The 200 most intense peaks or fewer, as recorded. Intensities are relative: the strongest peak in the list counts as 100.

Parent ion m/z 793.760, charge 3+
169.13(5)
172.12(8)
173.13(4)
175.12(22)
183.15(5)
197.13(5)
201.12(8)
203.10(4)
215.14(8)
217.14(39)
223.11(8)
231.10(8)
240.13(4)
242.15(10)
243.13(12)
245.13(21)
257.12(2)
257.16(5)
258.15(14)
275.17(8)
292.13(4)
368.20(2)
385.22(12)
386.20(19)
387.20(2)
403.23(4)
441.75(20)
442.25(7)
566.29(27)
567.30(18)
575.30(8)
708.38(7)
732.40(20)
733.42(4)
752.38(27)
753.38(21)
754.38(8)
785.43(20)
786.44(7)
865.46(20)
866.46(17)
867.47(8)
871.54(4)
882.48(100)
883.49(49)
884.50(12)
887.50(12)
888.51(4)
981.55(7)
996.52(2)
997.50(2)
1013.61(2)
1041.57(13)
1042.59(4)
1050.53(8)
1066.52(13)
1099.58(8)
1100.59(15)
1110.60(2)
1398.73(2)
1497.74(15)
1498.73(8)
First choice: KLSPVFTGGPGVEEVPPIWVDR (probable)
Modified residues: none
Bond coverage: 8 of 21
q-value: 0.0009
Precursor neutral mass: 2378.258 Da
Ion assignments: 175.12 y1, 441.75 y7++, 442.25 y7++ isotope, 575.30 y4, 708.38 int. PPIWVD, 785.43 y6, 786.44 y6 isotope, 865.46 y7-NH3, 866.46 y7-NH3 isotope, 867.47 y7-NH3 2nd isotope, 882.48 y7, 883.49 y7 isotope, 887.50 b9, 888.51 b9 isotope, 981.55 y8, 1041.57 b11, 1110.60 y9, 1398.73 b14

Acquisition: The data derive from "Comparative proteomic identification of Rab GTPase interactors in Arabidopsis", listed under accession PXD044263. Organism(s): Arabidopsis thaliana. Sample details: strain: Col-0; material: roots; treatment: naphthyl acetic acid; dose: 5 µM; time: 3 days after treatment (17 days growth); medium: 0.3x Murashige and Skoog, 1% sucrose, liquid; extract: anti-GFP co-immunoprecipitation of crosslinked microsomes. Proteins were digested with trypsin. The experiment used Q Exactive as its mass spectrometer.